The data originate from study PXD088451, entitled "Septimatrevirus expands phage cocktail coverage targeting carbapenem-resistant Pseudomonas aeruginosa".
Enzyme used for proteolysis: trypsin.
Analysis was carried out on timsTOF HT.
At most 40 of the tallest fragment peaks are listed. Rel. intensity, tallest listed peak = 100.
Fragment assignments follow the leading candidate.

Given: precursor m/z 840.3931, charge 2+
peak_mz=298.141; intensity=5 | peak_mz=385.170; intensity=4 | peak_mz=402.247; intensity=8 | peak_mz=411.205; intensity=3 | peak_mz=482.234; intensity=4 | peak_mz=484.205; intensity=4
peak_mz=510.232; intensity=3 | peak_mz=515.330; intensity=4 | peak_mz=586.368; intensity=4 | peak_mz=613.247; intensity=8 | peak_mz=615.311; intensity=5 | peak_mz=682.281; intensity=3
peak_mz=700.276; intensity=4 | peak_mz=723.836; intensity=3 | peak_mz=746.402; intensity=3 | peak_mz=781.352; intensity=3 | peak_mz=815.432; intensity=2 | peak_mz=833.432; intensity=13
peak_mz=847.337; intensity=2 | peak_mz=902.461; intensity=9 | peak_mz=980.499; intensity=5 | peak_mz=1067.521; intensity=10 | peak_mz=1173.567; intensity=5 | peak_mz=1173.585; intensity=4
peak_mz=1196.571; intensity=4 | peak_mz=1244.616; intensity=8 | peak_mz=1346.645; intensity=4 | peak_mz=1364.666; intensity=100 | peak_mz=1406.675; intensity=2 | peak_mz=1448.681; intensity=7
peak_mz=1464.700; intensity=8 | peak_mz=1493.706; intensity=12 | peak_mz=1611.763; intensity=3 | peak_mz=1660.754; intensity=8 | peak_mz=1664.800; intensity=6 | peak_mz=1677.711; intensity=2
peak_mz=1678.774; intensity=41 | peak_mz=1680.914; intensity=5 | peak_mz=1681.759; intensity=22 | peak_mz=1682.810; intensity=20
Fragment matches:
ion	m/z
y12	1364.666
y7	833.432
y13	1493.706
b6	613.247
y3	402.247
y8	980.499
int. AEP	298.141
y12-H2O	1346.645
y5	586.368
b7	700.276
b5	484.205
y10	1196.571
y4	515.330
int. PAES	385.170
y6	746.402
Best candidate: DAEPAESFSC[Carbamidomethyl]AIQVR
P(correct): 0.99
Other contenders: none found
Modifications: carbamidomethylation on C10
Elemental formula: C70H110N20O26S
Mass error: +5.7 ppm
Bond coverage: 10 of 14
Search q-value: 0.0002
Observed mass: 1678.772 Da
Order not shown by the fragments: D1-A2, P4-A5, Q13-R15